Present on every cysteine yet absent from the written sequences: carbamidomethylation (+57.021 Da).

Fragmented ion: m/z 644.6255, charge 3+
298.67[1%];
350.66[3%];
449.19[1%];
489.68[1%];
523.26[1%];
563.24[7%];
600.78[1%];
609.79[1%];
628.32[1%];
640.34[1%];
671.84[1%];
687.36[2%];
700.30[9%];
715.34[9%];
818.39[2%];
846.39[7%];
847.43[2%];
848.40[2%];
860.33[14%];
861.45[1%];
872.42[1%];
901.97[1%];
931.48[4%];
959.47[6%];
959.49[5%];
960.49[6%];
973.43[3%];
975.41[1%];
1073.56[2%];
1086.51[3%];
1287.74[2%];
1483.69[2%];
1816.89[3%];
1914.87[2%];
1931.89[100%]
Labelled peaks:
- 350.66: y6++
- 449.19: y4+
- 563.24: y5+
- 700.30: y6+
- 715.34: b7+
- 818.39: a8+
- 846.39: b8+
- 860.33: y7+
- 931.48: a9+
- 959.47: b9+
- 973.43: y8+
- 1086.51: y9+
- 1483.69: b13+
- 1816.89: y16+
- 1931.89: parent+
Possible sequences:
* DREGVSAMIICHNCGGR (prob. 0.90)
PTMs: only the fixed ones
Calculated mass: 1930.8560 Da
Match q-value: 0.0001
Residues the ladder does not order: R2-A7, C14-R17

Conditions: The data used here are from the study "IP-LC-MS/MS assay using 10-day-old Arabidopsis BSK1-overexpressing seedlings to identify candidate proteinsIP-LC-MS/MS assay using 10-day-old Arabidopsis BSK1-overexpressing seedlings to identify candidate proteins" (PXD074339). The specimen is from Arabidopsis thaliana. Enzyme used for proteolysis: trypsin. MS/MS on timsTOF Pro, fragmentation by CID.